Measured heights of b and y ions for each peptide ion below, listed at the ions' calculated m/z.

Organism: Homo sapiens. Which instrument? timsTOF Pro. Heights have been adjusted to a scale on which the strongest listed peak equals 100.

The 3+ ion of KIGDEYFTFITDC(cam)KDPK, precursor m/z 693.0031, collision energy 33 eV
242.1863 38 b2
244.1656 97 y2
414.2347 26 b4
427.2082 57 b7^2
432.2000 44 y7^2
477.7320 44 b8^2
487.2875 39 y4
543.2773 32 b5
562.2762 26 y9^2
607.8082 17 b10^2
612.8001 39 y10^2
647.3181 22 y5
658.3321 33 b11^2
686.3343 17 y11^2
706.3406 66 b6
715.8456 46 b12^2
762.3451 50 y6
832.3873 43 y13^2
853.4091 19 b7
863.3928 47 y7
917.4218 100 b15^2
918.4114 73 y15^2
954.4567 49 b8
976.4768 39 y8
1101.5251 78 b9
1123.5452 33 y9
1214.6093 25 b10
1224.5929 17 y10
1315.6569 16 b11
1371.6614 7 y11
1430.6838 21 b12
1534.7246 15 y12

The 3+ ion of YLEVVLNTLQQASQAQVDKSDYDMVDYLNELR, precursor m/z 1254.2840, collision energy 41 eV
406.1973 14 b3
505.2657 79 b4
604.3341 53 b5
644.3726 67 y5
717.4182 74 b6
831.4611 15 b7
922.4629 14 y7
987.9593 64 y16^2
1045.5928 77 b9
1051.9886 15 y17^2
1087.5072 83 y18^2
1166.0950 55 b21^2
1267.5988 29 y10
1358.6296 52 y23^2
1370.6604 36 b24^2
1465.6954 67 y25^2
1477.7080 100 b26^2
1522.7169 89 y26^2
1579.2589 76 y27^2
1615.7817 15 b28^2

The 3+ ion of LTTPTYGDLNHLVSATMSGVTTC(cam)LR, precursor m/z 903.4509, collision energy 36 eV
288.2030 24 y2
316.1867 18 b3
375.2024 31 y6^2
448.2337 35 y3
512.7493 36 y9^2
514.2872 47 b5
549.2814 31 y4
563.2732 36 y10^2
607.2960 36 b11^2
642.3077 14 y12^2
650.3290 84 y5
663.8381 60 b12^2
677.3505 27 b6
713.3723 54 b13^2
734.3719 23 b7
748.3840 27 y14^2
749.3975 40 y6
756.8883 51 b14^2
806.4189 76 y7
842.9307 22 b16^2
849.3989 23 b8
873.9349 38 y16^2
893.4509 49 y8
908.4509 15 b17^2
930.4769 13 y17^2
951.9669 49 b18^2
962.4830 14 b9
980.4777 55 b19^2
987.9904 29 y18^2
1016.5012 73 y19^2
1024.4915 28 y9
1030.0118 48 b20^2
1076.5259 21 b10
1080.5358 32 b21^2
1098.0328 13 y20^2
1125.5391 33 y10
1131.0596 33 b22^2
1148.5566 40 y21^2
1196.5762 32 y11
1197.0830 100 y22^2
1213.5848 6 b11
1247.6069 27 y23^2
1283.6083 33 y12
1298.1307 25 y24^2
1326.6688 27 b12
1382.6766 23 y13
1425.7373 27 b13

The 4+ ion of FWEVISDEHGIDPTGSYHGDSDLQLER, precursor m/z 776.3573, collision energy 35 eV
334.1550 28 b2
463.1976 100 b3
545.3042 9 y4
562.2660 46 b4
585.2809 68 y10^2
658.3882 33 y5
714.8251 54 b12^2
738.8393 25 y13^2
837.8895 40 y15^2
860.4472 37 y7
895.4030 36 y16^2
980.4557 77 y18^2
1032.4956 68 y9
1169.5546 25 y10
1171.0200 9 y21^2
1214.5360 40 y22^2
1320.6123 46 y24^2

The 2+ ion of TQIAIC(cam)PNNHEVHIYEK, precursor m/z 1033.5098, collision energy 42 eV
230.1135 90 b2
343.1976 30 b3
414.2347 100 b4
439.2187 92 y3
527.3188 77 b5
687.3494 44 b6
689.3617 12 y5
788.4301 53 y6
1012.4880 12 b9
1377.6580 27 b12
1379.6703 12 y11
1514.7169 39 b13
1539.7009 27 y12

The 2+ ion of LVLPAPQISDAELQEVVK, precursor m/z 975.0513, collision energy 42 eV
213.1598 64 b2
326.2438 37 b3
423.2966 100 b4
474.2922 56 y4
494.3337 90 b5
719.4451 13 b7
844.4775 29 y7
915.5146 26 y8
1030.5415 33 y9
1117.5735 57 y10
1230.6576 59 y11
1358.7162 13 y12
1455.7689 13 y13
1604.8530 16 b15
1623.8589 77 y15

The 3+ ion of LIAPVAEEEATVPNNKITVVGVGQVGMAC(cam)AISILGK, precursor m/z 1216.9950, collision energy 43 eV
317.2183 17 y3
517.3344 100 y5
630.4185 59 y6
780.9155 47 y16^2
932.5234 35 y9
995.5464 56 b19^2
1045.0806 51 b20^2
1063.5638 68 y10
1120.5853 63 y11
1213.6665 45 y24^2
1219.6537 61 y12
1223.6519 60 b12
1263.2008 83 y25^2
1293.7106 53 b26^2
1359.2307 69 b27^2
1404.7338 27 y14
1560.8236 36 y16
1566.8252 63 b31^2
1666.8833 47 b33^2
1676.3862 53 y33^2

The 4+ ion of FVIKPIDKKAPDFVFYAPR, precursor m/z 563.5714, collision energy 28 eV
272.1717 41 y2
327.1739 44 y5^2
343.2088 45 y3
376.7081 53 y6^2
506.2722 55 y4
535.3420 65 b9^2
619.3870 63 b11^2
653.3406 67 y5
676.9005 75 b12^2
750.4347 25 b13^2
752.4090 45 y6
799.9689 100 b14^2
882.4776 45 y15^2
941.5818 17 b8
1111.5571 8 y9

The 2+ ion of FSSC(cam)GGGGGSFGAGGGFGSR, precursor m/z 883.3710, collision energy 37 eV
235.1077 44 b2
319.1725 46 y3
466.2408 56 y4
482.1704 20 b4
523.2623 48 y5
539.1918 37 b5
580.2838 41 y6
596.2133 22 b6
637.3052 89 y7
653.2348 9 b7
708.3423 44 y8
710.2562 41 b8
765.3638 61 y9
767.2777 23 b9
854.3098 20 b10
912.4323 47 y10
999.4643 22 y11
1001.3782 12 b11
1056.4857 100 y12
1058.3997 20 b12
1113.5072 41 y13
1129.4368 12 b13
1170.5287 45 y14
1186.4583 49 b14
1227.5502 98 y15
1243.4796 27 b15
1284.5715 93 y16
1300.5011 44 b16
1444.6023 29 y17
1447.5696 9 b17
1504.5911 64 b18
1531.6343 40 y18
1591.6230 24 b19

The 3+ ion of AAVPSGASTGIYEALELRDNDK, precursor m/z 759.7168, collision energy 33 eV
242.1499 42 b3
339.2027 44 b4
376.1827 26 y3
501.7644 24 y8^2
683.3359 11 y11^2
742.3730 21 b9
760.3948 72 y6
768.3887 9 y13^2
862.4285 37 y15^2
889.4374 43 y7
926.4578 31 y17^2
969.9738 100 y18^2
1002.5214 10 y8
1018.5002 89 y19^2
1068.0344 23 y20^2
1073.5586 25 y9
1202.6012 56 y10
1365.6644 50 y11

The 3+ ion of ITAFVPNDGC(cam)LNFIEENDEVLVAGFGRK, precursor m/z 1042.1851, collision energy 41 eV
286.1761 34 b3
433.2445 95 b4
507.3038 16 y4
532.3130 61 b5
629.3657 100 b6
635.3624 38 y6
1297.1212 86 y23^2
1346.6554 96 y24^2
1420.1896 38 y25^2

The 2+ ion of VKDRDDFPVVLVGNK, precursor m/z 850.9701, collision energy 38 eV
318.1772 51 y3
417.2456 24 y4
614.3256 63 b5
729.3526 61 b6
876.4210 59 b7
1171.6106 100 b10
1284.6947 46 b11
1358.7427 49 y12

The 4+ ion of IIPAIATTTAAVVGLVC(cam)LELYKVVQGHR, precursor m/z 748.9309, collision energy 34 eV
227.1754 46 b2
369.1993 52 y3
497.2579 12 y4
596.3263 79 y5
695.3947 56 y6
751.4008 90 y12^2
800.9351 62 y13^2
823.4897 29 y7
857.4771 26 y14^2
885.9878 77 y15^2
935.5220 100 y16^2
985.0562 52 y17^2
986.5530 55 y8
1020.5748 91 y18^2
1024.6038 69 b11
1056.0934 73 y19^2
1106.6172 76 y20^2
1123.6721 40 b12
1157.1410 62 y21^2
1207.6648 49 y22^2
1228.6797 12 y10
1243.1835 49 y23^2